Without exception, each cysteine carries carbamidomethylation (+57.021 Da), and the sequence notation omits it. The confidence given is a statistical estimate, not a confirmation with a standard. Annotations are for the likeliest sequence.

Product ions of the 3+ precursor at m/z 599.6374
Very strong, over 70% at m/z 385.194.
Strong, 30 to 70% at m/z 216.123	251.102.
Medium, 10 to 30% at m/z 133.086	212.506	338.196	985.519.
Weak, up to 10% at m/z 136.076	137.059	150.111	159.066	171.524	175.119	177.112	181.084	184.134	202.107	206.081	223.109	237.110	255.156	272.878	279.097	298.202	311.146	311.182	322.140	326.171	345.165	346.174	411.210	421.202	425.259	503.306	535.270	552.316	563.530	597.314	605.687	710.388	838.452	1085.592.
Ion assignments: 136.076 immonium Y, 175.119 y1, 251.102 a2, 279.097 b2, 322.140 int. SYA, 411.210 y7-NH3++, 425.259 y3, 597.314 y5, 710.388 y6, 838.452 y7, 985.519 y8
First choice: DYLSYAVFQLGDLHR - 99%
Mods: none | Elemental formula: C83H121N21O24 | Calculated monoisotopic mass: 1795.8893 Da | Mass error: +0.6 ppm | Intensity explained: 25% | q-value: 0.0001 | Species: Homo sapiens | Cleavage: one end was not made by the enzyme

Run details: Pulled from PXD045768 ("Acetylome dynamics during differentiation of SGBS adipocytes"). Organism of origin: Homo sapiens. The sample: strain: SGBS; material: differentiating adipocytes (cells); treatment: adipogenic differentiation; extract: acetyl-lysine immunoaffinity enriched peptides. The sample was digested using trypsin. The spectra were recorded on Q Exactive HF.